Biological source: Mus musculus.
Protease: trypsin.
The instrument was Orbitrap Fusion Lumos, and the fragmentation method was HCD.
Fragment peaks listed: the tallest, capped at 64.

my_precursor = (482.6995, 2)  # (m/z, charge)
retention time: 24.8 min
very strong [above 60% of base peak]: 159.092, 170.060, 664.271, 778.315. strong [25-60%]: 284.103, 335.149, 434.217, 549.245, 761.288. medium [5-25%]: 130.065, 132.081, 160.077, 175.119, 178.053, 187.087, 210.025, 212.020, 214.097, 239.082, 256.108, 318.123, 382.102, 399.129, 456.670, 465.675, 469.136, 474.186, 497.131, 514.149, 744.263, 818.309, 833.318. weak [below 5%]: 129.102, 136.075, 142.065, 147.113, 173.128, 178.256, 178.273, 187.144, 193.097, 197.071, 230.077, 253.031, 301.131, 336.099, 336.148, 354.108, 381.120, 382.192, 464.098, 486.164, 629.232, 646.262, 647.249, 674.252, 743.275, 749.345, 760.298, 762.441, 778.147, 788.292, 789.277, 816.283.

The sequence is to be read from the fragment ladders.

Precursor record: m/z 482.6995 | charge 2+ | neutral mass 963.384 Da.

y ladder from the C-terminus, baseline water + proton = 19.018:
y1 175.119: +156.101 = R
y2 335.149: +160.030 = C(+57.02)
y3 434.217: +99.068 = V
y4 549.245: +115.028 = D
y5 664.271: +115.026 = D
y6 778.315: +114.044 = N
Between the last y ion and the whole peptide (MH+): 186.08 = W

The sequence assigned to this spectrum is WNDDVC[+57.0215]R, and its computed mass is 963.387 Da.

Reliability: 0.99
Matched peaks:
- immonium W, 159.092
- y1+, 175.119
- int. ND, 230.077
- b2-NH3+, 284.103
- b2+, 301.131
- y2-NH3+, 318.123
- y2+, 335.149
- b3-NH3+, 399.129
- y3+, 434.217
- prec-NH3++, 474.186
- y4+, 549.245
- y5-H2O+, 646.262
- y5-NH3+, 647.249
- y5+, 664.271
- y6-H2O+, 760.298
- y6-NH3+, 761.288
- y6+, 778.315